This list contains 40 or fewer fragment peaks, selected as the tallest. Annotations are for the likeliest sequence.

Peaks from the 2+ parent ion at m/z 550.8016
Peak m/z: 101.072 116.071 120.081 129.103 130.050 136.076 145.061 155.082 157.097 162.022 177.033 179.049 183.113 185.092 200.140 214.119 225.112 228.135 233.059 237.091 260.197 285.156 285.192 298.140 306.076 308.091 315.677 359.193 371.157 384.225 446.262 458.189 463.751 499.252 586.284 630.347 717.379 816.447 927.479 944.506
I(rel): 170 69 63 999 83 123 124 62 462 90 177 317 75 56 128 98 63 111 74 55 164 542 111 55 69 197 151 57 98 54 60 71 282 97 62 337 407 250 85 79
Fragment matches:
| m/z | ion |
|---|---|
| 260.197 | y2 +KI |
| 446.262 | y4 +GE |
| 630.347 | y6 +PS |
| 315.677 | y6²⁺ |
| 717.379 | y7 +S |
| 359.193 | y7²⁺ |
| 816.447 | y8 +V |
| 944.506 | y9 +Q |
| 157.097 | b2 +GV |
| 285.156 | b3 +Q |
| 384.225 | b4 +V |
| 927.479 | y9-NH3 |
| 463.751 | y9-H2O²⁺ |
| 129.103 | a2 |
| 145.061 | SG internal |
| 185.092 | SP internal |
| 200.140 | VQ-CO internal |
| 228.135 | VQ internal |
| 371.157 | PSGE internal |
| 499.252 | PSGEK internal |
| 101.072 | immonium Q |
Peptide call: GVQVSPSGEKI
Posterior probability: 0.99
Other contenders: none in contention
Molecular formula: C47H81N13O17
Calculated monoisotopic mass: 1099.5873 Da
Precursor error: +1.2 ppm
Backbone bonds with an ion: 6 of 10
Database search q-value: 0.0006
Taxon: Mus musculus
Precursor neutral mass: 1099.589 Da
Order not fixed by the main ion series: G1-V2, P6-S7, G8-E9, K10-I11

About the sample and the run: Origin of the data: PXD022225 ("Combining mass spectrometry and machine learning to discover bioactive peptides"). Material from Mus musculus was analysed. Protease: none. Ions fragmented via HCD.